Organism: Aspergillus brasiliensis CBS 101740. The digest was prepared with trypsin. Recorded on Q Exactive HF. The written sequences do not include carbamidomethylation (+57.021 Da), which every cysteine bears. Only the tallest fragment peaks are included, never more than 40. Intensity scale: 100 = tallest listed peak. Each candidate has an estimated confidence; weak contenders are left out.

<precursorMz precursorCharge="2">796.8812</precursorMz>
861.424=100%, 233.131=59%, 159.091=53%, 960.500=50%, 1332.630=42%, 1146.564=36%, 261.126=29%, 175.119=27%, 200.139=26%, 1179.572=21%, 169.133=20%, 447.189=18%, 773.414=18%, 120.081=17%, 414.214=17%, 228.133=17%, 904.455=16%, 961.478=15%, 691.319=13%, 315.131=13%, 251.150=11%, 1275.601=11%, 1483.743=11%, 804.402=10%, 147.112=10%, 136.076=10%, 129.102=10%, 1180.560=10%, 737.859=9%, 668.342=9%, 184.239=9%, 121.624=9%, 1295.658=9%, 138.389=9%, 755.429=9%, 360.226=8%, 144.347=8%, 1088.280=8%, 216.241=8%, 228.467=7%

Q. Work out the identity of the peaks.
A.
175.119	y1
691.319	y5
804.402	y6
861.424	y7
960.500	y8
1146.564	y9
1275.601	y10
1332.630	y11
261.126	b2
447.189	b4
668.342	b6-CH4SO
233.131	a2
159.091	imm(W)

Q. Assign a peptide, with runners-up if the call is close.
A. M[Oxidation]LGEWVGLCQLDR
Reliability: almost certain, 99%
Runners-up: none close
Likely also present: NLWFQMGEQVNVK, 2+, precursor 796.90. Ions: y1 147.112, b2 228.133, y3 360.226, b3 414.214, y7 773.414, y8 904.455